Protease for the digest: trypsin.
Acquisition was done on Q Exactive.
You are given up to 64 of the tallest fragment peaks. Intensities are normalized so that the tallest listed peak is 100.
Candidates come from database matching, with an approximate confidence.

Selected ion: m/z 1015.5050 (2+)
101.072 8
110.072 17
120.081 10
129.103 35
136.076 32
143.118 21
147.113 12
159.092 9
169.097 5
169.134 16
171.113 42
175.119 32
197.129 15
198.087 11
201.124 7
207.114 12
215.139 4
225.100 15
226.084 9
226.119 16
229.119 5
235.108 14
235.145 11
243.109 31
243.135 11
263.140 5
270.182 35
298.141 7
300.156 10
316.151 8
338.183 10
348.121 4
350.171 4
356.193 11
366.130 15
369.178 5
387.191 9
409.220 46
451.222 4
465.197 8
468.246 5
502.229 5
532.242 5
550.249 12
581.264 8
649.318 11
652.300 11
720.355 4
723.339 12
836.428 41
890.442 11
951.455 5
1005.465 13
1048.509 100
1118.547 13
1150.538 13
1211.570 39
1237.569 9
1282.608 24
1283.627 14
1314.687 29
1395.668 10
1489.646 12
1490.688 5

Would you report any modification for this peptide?
None.

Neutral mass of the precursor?
It comes to 2028.995 Da, via (m/z − 1.00728) × 2.

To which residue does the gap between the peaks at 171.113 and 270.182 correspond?
The two peaks differ by 99.069; this matches valine (V), residue mass 99.068.

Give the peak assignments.
175.12 -> y1 +R, 338.18 -> y2 +Y, 409.22 -> y3 +A, 581.26 -> y5 +GD, 652.30 -> y6 +A, 723.34 -> y7 +A, 836.43 -> y8 +L, 951.46 -> y9 +D, 1048.51 -> y10 +P, 1211.57 -> y11 +Y, 1282.61 -> y12 +A, 171.11 -> b2 +AV, 270.18 -> b3 +V, 143.12 -> a2, 201.12 -> internal DL-CO, 207.11 -> internal AY-CO, 229.12 -> internal DL, 235.11 -> internal AY, 235.15 -> internal VY-CO, 263.14 -> internal VY, 298.14 -> internal SDL-H2O, 300.16 -> internal DLA, 316.15 -> internal SDL, 348.12 -> internal YSD-H2O, 350.17 -> internal VYS, 366.13 -> internal YSD, 387.19 -> internal SDLA, 465.20 -> internal VYSD, 468.25 -> internal PDLAA, 136.08 -> Y immonium

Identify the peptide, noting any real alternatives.
AVVYSDLAYPDLAAGDAYR
Confidence in the match: probable
Other possibilities: none in contention

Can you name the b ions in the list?
b2 and b3.

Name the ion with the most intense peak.
m/z 1048.509 is due to y10, that is, the last 10 residues (PDLAAGDAYR), charge 1+.